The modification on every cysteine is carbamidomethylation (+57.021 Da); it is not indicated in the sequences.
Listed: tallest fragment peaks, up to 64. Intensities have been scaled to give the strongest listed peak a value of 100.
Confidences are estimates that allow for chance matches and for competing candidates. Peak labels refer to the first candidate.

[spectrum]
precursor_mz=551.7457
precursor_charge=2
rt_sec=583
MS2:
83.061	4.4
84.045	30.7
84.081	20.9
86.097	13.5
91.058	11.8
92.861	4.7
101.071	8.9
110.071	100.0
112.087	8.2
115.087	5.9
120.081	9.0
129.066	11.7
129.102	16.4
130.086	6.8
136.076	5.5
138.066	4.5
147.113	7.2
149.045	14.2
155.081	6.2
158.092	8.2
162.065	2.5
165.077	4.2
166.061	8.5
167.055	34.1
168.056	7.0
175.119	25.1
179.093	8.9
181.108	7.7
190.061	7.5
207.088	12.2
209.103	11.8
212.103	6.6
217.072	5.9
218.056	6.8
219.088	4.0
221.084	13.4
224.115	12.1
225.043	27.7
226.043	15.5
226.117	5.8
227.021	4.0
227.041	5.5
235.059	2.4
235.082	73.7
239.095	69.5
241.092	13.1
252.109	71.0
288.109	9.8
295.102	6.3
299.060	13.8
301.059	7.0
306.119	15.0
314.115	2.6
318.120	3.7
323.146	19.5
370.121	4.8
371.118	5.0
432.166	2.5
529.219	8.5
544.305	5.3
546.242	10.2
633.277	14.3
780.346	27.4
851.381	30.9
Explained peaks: 110.071 = immonium H | 112.087 = immonium R-NH3 | 120.081 = immonium F | 158.092 = y1-NH3 | 175.119 = y1 | 181.108 = internal HA-CO | 209.103 = internal HA | 212.103 = internal PN | 224.115 = a2 | 235.082 = b2-NH3 | 252.109 = b2 | 306.119 = b3-NH3 | 318.120 = y2-NH3 | 323.146 = b3 | 432.166 = y3-NH3 | 529.219 = y4-NH3 | 546.242 = y4 | 633.277 = y5 | 780.346 = y6 | 851.381 = y7
Top candidate: NHAFSPNCR
Posterior probability: 99%
Elemental formula: C45H67N17O14S
Monoisotopic mass: 1101.4774 Da
Mass error: -0.5 ppm
Share of listed intensity explained: 49%
Bonds covered: 5 of 8
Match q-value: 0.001
Precursor neutral mass: 1101.477 Da
Order taken from the database: N1-H2, P6-C8

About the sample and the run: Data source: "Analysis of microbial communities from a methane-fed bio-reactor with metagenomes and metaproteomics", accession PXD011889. Recorded for this sample: organism: bioreactor microbial community (Methylocystis, Pseudoxanthomonas, Meiothermus); treatment: methane with selenate as electron acceptor. Protein digestion was performed with trypsin. Acquisition details: instrument Q Exactive Plus, fragmentation HCD.